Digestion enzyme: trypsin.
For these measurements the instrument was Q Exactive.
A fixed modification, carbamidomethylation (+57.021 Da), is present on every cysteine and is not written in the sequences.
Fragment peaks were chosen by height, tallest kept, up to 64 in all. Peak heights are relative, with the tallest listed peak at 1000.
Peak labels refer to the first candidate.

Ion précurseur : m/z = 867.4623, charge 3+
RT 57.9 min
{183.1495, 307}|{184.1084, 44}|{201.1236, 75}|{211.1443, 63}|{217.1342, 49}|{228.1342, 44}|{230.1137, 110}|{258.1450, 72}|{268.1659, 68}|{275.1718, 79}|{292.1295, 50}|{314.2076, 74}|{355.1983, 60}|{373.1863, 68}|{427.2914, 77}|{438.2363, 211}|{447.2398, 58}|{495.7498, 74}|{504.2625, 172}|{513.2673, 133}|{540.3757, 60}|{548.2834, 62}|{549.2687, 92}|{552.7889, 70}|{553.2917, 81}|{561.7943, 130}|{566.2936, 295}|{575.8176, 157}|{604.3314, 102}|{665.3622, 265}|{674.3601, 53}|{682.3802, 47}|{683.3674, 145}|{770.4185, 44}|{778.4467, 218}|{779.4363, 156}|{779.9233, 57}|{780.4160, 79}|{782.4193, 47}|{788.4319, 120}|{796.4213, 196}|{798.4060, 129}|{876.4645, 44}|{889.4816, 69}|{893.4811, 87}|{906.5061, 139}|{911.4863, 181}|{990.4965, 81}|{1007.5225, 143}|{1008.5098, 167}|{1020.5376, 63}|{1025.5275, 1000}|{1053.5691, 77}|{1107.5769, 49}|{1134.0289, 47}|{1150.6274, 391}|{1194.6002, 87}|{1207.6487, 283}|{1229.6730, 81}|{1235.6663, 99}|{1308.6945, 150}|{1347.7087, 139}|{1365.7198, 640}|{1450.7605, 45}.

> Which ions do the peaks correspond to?
275.1718 -> y2 +QK | 438.2363 -> y3 +Y | 566.2936 -> y4 +Q | 665.3622 -> y5 +V | 778.4467 -> y6 +L | 906.5061 -> y7 +Q | 1053.5691 -> y8 +F | 1150.6274 -> y9 +P | 575.8176 -> y9++ | 1207.6487 -> y10 +G | 604.3314 -> y10++ | 1308.6945 -> y11 +T | 1365.7198 -> y12 +G | 788.4319 -> y14++ +PI | 230.1137 -> b3 +AGT | 683.3674 -> b7 | 798.4060 -> b8 +D | 911.4863 -> b9 +L | 1025.5275 -> b10 +N | 513.2673 -> b10++ | 561.7943 -> b11++ +P | 1235.6663 -> b12 +I | 1450.7605 -> b15 +GTG | 258.1450 -> y2-NH3 | 548.2834 -> y4-H2O | 549.2687 -> y4-NH3 | 889.4816 -> y7-NH3 | 1347.7087 -> y12-H2O | 674.3601 -> y12-H2O++ | 779.9233 -> y14-NH3++ | 893.4811 -> b9-H2O | 447.2398 -> b9-H2O++ | 1007.5225 -> b10-H2O | 1008.5098 -> b10-NH3 | 504.2625 -> b10-H2O++ | 552.7889 -> b11-H2O++ | 183.1495 -> internal PI-CO | 211.1443 -> internal PI | 228.1342 -> internal LN | 268.1659 -> internal PIG | 292.1295 -> internal QY | 355.1983 -> internal PEK | 373.1863 -> internal PFQ | 682.3802 -> internal PEKVDL | 553.2917 -> b11-H2O++ isotope | 780.4160 -> y14-NH3++ isotope

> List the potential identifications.
AGTPEKVDLNPIGTGPFQLVQYQK - 99%

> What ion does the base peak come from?
The signal at m/z 1025.5275 corresponds to b10, namely the first 10 residues (AGTPEKVDLN), charge 1+.